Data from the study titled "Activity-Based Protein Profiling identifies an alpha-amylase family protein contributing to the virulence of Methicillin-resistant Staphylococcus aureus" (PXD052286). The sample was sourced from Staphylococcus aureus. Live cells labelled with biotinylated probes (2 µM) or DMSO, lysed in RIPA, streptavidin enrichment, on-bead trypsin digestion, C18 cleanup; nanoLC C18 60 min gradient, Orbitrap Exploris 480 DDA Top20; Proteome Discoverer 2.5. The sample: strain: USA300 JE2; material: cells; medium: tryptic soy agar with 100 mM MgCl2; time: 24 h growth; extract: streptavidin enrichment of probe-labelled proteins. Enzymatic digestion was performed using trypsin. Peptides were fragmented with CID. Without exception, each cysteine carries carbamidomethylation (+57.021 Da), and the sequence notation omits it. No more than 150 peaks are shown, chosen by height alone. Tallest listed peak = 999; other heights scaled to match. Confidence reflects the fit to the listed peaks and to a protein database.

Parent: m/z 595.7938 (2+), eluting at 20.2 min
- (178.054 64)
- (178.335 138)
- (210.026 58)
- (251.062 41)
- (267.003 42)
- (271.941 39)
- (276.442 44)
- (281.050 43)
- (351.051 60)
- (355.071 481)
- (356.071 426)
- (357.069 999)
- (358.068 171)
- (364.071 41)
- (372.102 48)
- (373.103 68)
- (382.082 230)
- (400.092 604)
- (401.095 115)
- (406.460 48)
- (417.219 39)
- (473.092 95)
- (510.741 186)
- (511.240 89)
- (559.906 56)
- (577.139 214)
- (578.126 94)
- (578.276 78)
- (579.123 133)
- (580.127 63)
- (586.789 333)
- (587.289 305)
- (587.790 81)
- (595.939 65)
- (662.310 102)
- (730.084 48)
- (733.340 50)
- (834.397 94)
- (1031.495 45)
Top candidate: GLWTANTNGEK
ID confidence: probable, 90%
PTMs: none
Monoisotopic mass: 1189.5728 Da
Matched intensity: 21%
Protein: ATP-dependent DNA helicase PcrA (pcrA, P64318)
Species: Staphylococcus aureus
Neutral mass: 1189.573 Da
Order taken from the database: G1-L2, N6-K11
Peak annotations: 510.741 is y9++; 511.240 is y9++ M+1; 586.789 is precursor-H2O++; 587.289 is precursor-H2O++ M+1; 587.790 is precursor-H2O++ M+2; 662.310 is y6+; 733.340 is y7+; 834.397 is y8+